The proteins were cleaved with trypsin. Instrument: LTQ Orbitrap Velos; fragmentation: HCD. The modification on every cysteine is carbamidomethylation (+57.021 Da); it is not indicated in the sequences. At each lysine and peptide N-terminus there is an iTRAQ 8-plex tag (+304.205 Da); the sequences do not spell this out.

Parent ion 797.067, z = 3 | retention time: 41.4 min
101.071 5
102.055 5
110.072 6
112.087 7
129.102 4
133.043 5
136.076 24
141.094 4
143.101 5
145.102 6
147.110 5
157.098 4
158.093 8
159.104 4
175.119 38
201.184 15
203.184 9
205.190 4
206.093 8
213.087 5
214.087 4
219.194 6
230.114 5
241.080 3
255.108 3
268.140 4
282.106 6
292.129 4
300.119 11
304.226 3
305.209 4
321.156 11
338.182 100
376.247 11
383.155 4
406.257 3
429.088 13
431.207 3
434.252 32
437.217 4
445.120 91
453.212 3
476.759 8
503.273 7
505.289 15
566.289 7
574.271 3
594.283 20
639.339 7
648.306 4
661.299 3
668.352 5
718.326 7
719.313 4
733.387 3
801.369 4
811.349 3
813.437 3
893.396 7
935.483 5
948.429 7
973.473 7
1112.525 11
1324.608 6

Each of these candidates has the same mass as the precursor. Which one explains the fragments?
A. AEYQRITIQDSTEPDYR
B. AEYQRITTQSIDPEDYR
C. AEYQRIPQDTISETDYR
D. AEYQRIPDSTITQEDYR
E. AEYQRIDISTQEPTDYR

(D)

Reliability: 99%
Labelled peaks:
175.119	y1+
338.182	y2+
453.212	y3+
811.349	y6+
1112.525	y9+
1324.608	y11+
376.247	b1+
505.289	b2+
668.352	b3+
476.759	b5++
639.339	b8++
733.387	b10++
158.093	y1-NH3+
321.156	y2-NH3+
935.483	b5-NH3+
213.087	int. PD
230.114	int. TQ
282.106	int. PDS-H2O
292.129	int. YQ
300.119	int. PDS
101.071	imm(Q)
102.055	imm(E)
112.087	imm(R-NH3)
136.076	imm(Y)
305.209	tag ion